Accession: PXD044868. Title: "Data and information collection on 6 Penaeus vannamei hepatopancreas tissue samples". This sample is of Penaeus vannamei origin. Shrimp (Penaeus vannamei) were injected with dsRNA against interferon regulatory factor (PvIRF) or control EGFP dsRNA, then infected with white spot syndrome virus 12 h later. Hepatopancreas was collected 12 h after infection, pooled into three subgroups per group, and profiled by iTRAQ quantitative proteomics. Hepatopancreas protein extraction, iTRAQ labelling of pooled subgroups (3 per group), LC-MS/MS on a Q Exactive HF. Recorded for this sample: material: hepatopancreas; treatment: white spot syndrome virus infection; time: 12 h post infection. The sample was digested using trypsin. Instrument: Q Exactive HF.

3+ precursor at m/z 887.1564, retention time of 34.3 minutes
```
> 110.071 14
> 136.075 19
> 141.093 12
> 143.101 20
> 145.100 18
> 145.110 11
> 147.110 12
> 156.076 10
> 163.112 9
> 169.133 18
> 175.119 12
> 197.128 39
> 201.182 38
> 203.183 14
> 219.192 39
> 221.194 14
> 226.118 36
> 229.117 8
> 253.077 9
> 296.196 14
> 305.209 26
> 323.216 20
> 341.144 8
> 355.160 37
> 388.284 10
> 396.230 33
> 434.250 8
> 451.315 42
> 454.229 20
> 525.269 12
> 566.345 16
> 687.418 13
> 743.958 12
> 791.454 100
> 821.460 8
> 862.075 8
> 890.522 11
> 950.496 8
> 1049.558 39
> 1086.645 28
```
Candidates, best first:
* VEDC(cam)LK(itraq8)PQEVAPVVPQDK(itraq8) (90%)
Modifications: carbamidomethylation on C4, an iTRAQ 8-plex tag on K6 and an iTRAQ 8-plex tag on K18 | Formula: C103[13C]14H195N29[15N]2O36S | Precursor error: -1.4 ppm | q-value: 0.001 | From protein: Putative fatty aldehyde dehydrogenase-like (C7M84_006537, A0A423TET4) | Location: 78-95 | Species: Penaeus vannamei | Order not fixed by the main ion series: V1-E2, D3-K6, P7-A11, P12-V13, P15-Q16
Fragment annotation:
- b2, 229.117
- int(PVV), 296.196
- tag ion, 305.209
- int(PQD), 341.144
- int(PQE), 355.160
- y4 2+, 396.230
- y1, 451.315
- int(PQEV), 454.229
- int(PQEVA), 525.269
- y2, 566.345
- y4, 791.454
- y5, 890.522
- b6, 1049.558
- y7, 1086.645